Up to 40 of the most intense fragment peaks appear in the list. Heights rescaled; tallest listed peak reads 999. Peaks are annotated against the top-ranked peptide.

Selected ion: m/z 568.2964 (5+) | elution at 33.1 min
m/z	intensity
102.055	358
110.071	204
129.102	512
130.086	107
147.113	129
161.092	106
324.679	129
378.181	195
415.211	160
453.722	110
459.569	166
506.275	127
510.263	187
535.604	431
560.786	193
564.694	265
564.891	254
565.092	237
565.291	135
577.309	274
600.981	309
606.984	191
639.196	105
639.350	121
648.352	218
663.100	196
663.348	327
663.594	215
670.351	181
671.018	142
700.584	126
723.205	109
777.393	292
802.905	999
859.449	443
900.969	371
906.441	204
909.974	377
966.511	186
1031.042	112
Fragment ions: immonium E (102.055) | y1-H2O (129.102) | y1-NH3 (130.086) | y1 (147.113) | a2 (161.092) | y7²⁺ (324.679) | y4 (378.181) | b8²⁺ (415.211) | y9²⁺ (453.722) | b12³⁺ (459.569) | y5 (506.275) | y10²⁺ (510.263) | b14³⁺ (535.604) | y11²⁺ (560.786) | prec-H2O⁵⁺ (564.694) | prec-NH3⁵⁺ (564.891) | prec-NH3⁵⁺ M+1 (565.092) | prec-NH3⁵⁺ M+2 (565.291) | y6 (577.309) | b16³⁺ (606.984) | y7 (648.352) | y18³⁺ (670.351) | y8 (777.393) | b14²⁺ (802.905) | b15²⁺ (859.449) | b16-H2O²⁺ (900.969) | y9 (906.441) | b16²⁺ (909.974) | b17²⁺ (966.511) | b18²⁺ (1031.042)
Top candidate: STKRPGSDLRYDLDITLEEAAKGCAK (90%)
Theoretical neutral mass: 2836.4389 Da
Precursor error: +2.4 ppm
Share of listed intensity explained: 80%
Bonds covered: 12 of 25
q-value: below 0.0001
Organism: Akkermansia muciniphila
Observed mass: 2836.446 Da
Order not fixed by the main ion series: S1-D8, L9-D12, L13-D14, G23-A25

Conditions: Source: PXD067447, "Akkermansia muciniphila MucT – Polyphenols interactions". Material from Akkermansia muciniphila ATCC BAA-835 was analysed. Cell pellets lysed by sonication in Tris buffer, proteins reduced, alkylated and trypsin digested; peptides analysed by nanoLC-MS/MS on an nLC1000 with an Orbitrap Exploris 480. Sample conditions: strain: MucT (ATCC BAA-835); material: cells; medium: basal medium; treatment: vehicle control; time: 12 h. The proteins had been digested by trypsin. Acquisition details: instrument Orbitrap Exploris 480, fragmentation HCD.